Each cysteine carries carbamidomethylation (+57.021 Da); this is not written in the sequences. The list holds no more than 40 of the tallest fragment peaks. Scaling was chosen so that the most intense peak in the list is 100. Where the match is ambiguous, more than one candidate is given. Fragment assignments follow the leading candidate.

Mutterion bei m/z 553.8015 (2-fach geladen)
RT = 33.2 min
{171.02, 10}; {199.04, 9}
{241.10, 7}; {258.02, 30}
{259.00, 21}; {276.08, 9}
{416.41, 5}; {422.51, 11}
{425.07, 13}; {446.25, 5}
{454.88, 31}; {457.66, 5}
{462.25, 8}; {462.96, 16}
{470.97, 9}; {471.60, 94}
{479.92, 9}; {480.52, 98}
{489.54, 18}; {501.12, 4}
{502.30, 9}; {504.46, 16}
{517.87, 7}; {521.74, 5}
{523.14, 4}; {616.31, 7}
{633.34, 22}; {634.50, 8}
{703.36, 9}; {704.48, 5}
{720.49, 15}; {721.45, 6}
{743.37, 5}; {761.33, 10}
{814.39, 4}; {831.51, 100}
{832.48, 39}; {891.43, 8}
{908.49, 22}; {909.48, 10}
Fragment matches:
- y2, 276.08
- y6, 761.33
- y7, 908.49
- y7^2, 454.88
- y8^2, 504.46
- b2, 199.04
- b4, 502.30
- b5, 616.31
- b6, 703.36
- b7, 831.51
- b7^2, 416.41
- b8^2, 480.52
- y6-H2O, 743.37
- y7-NH3, 891.43
- b7-NH3, 814.39
- a2, 171.02
- b6+i, 704.48
- b7+i, 832.48
- y7+i, 909.48
What it could be:
1. VVFRNSKQE, 99%
Molecular formula: C48H79N15O15
Theoretical neutral mass: 1105.5880 Da
Mass error: +0.4 ppm
Share of listed intensity explained: 56%
Cleavages seen: 8 of 8
Protein: 2-isopropylmalate synthase (leu3, O59736)
Position in protein: 153-161
Taxon: Schizosaccharomyces pombe

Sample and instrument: Sample species: Schizosaccharomyces pombe OY26. Conditions of this sample: strain: oy26; material: whole cell lysate; extract: in-gel digest with GluC. Proteolysis: Glu-C. Spectra were acquired by CID fragmentation; the instrument was LTQ Orbitrap Elite. Expect fragment mass errors of up to 0.5 m/z.